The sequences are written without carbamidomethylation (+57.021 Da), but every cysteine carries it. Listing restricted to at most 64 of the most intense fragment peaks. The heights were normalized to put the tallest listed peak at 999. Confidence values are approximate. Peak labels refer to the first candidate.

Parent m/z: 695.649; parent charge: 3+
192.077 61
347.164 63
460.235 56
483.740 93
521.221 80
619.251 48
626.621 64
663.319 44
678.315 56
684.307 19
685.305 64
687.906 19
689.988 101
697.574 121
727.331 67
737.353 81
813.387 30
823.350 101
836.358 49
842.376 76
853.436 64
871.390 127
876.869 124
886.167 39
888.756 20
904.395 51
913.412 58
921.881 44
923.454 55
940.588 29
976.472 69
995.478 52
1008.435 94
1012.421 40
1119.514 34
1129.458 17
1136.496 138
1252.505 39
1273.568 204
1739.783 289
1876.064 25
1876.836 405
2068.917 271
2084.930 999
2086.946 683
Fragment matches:
663.319  y(6)
823.350  y(7) +C
1008.435  y(9) +GQ
1136.496  y(10) +Q
1273.568  y(11) +H
1739.783  y(15)
1876.836  y(16) +H
876.869  b(15)^2+
2084.930  precursor
Peptide call: AHHGVFYHQGQCCVAASR (0.90)
Molecular formula: C88H129N31O25S2
Intensity explained: 46%
Backbone bonds with an ion: 8 of 17
Protein: Aldehyde dehydrogenase 1A1 (Aldh1a1, P24549)
Organism: Mus musculus
Peptide ends: one end was not made by the enzyme
Order taken from the database: A1-H2, G4-Y7, G10-Q11, C13-A15, A16-R18

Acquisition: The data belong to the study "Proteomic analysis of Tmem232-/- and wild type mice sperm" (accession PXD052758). Taxonomy: Mus musculus. Sperm lysed in 8 M urea with protease inhibitors, sonicated, BCA-quantified, trypsin-digested, TMT-labelled; UPLC coupled to timsTOF Pro; MaxQuant search against UniProt mouse. Enzyme used for proteolysis: trypsin. Acquired on timsTOF Pro. The software merged each recognised isotope cluster into one peak at charge 1.